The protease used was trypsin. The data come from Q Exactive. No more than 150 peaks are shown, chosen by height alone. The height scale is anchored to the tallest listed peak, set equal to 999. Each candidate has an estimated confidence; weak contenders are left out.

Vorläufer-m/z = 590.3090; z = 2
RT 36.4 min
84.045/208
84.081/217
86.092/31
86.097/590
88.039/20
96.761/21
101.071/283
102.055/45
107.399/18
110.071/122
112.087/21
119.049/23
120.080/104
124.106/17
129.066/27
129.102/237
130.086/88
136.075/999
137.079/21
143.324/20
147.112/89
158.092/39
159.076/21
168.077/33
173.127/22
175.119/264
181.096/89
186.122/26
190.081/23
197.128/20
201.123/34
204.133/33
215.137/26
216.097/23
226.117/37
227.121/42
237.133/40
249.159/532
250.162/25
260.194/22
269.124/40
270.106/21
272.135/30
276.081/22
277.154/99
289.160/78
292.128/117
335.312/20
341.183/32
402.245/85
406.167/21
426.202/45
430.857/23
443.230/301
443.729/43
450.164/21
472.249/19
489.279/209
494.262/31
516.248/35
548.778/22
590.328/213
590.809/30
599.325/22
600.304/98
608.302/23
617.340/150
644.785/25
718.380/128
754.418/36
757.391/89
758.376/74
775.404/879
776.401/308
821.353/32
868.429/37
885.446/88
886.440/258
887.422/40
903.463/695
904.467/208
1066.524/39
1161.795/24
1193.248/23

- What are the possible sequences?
  LYQGTQSLNR
ID confidence: 99%
Other contenders: none

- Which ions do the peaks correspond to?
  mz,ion
136.075,immonium Y
775.404,y7
903.463,y8
86.097,immonium L/I
249.159,a2
776.401,y7 isotope
443.230,y8-H2O++
101.071,immonium Q
175.119,y1
886.440,y8-NH3
489.279,y4
84.045,immonium Q-NH3
904.467,y8 isotope
617.340,y5
718.380,y6
292.128,internal-YQ
277.154,b2
600.304,y5-NH3
757.391,y7-H2O
885.446,y8-H2O
402.245,y3
289.160,y2
758.376,y7-NH3
443.729,y8-H2O++ isotope
1066.524,y9
158.092,y1-NH3
201.123,internal-SL
272.135,y2-NH3
250.162,a2 isotope
216.097,internal-QS
599.325,y5-H2O
173.127,internal-SL-CO
137.079,immonium Y isotope
112.087,immonium R-NH3
159.076,internal-GT
472.249,y4-NH3

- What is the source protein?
  VTI1 (MEDL_18005, A0A8S3R2U7), residues 302 to 311.

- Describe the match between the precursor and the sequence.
  Calculation gives m/z 590.3095, hence an error of -0.8 ppm.